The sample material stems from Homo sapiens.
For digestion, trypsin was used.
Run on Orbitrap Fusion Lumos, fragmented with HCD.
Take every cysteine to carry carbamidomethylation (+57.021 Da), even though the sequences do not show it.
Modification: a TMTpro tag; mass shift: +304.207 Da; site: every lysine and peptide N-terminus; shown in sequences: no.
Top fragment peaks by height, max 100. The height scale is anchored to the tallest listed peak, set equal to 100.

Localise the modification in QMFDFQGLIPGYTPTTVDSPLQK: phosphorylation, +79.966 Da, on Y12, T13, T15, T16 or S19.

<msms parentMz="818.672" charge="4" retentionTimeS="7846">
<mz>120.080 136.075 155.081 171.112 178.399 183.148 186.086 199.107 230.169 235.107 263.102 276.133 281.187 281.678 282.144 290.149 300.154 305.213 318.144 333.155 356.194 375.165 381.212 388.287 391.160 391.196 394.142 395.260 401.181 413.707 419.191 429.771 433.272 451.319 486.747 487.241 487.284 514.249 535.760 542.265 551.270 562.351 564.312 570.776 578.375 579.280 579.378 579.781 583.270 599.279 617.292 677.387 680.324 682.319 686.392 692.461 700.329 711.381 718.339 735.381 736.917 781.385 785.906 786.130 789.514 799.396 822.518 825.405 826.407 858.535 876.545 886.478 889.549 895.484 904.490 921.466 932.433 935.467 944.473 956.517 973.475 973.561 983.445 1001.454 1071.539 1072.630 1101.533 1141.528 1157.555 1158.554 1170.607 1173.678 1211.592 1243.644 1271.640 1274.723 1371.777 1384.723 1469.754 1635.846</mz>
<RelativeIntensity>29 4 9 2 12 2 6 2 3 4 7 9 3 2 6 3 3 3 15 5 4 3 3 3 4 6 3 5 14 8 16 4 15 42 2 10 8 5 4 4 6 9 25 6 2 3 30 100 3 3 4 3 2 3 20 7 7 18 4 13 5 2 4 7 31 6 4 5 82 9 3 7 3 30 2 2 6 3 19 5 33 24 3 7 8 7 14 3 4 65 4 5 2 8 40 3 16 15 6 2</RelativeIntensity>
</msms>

It is on S19, making the peptide QMFDFQGLIPGYTPTTVDS(ph)PLQK. Supporting ion data: y5 at 956.517, y6 at 1071.539 and y7 at 1170.607. Fit: S19, not T16. When tested against y5 at 956.517, y6 at 1071.539 and y7 at 1170.607, the placement at S19 holds and the placement at T15 does not. The site that agrees with y10^2 at 735.381, y6 at 1071.539 and y10 at 1469.754 is S19 and not T13.

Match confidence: near certain
Peak annotations:
  451.319 y1
  579.378 y2
  692.461 y3
  789.514 y4
  395.260 y4^2
  956.517 y5
  1071.539 y6
  1170.607 y7
  1469.754 y10
  735.381 y10^2
  785.906 y11^2
  944.473 y14^2
  433.272 b1
  564.312 b2
  711.381 b3
  826.407 b4
  973.475 b5
  1101.533 b6
  1158.554 b7
  1271.640 b8
  1384.723 b9
  562.351 y2-NH3
  281.678 y2-NH3^2
  858.535 y5-H3PO4
  429.771 y5-H3PO4^2
  973.561 y6-H3PO4
  487.284 y6-H3PO4^2
  1072.630 y7-H3PO4
  1173.678 y8-H3PO4
  1274.723 y9-H3PO4
  1371.777 y10-H3PO4
  686.392 y10-H3PO4^2
  736.917 y11-H3PO4^2
  895.484 y14-H3PO4^2
  935.467 y14-H2O^2
  1141.528 b7-NH3
  1243.644 a8
  155.081 PG internal
  171.112 GL internal
  186.086 QG internal
  199.107 TP internal
  235.107 FD-CO internal
  263.102 FD internal
  276.133 FQ internal
  282.144 TPT-H2O internal
  300.154 TPT internal
  318.144 PGY internal
  333.155 FQG internal
  391.160 DFQ internal
  394.142 MFD internal
  419.191 PGYT internal
  514.249 PTTVD internal
  617.292 PGYTPT internal
  120.080 immonium F
  136.075 immonium Y
  305.213 cleaved tag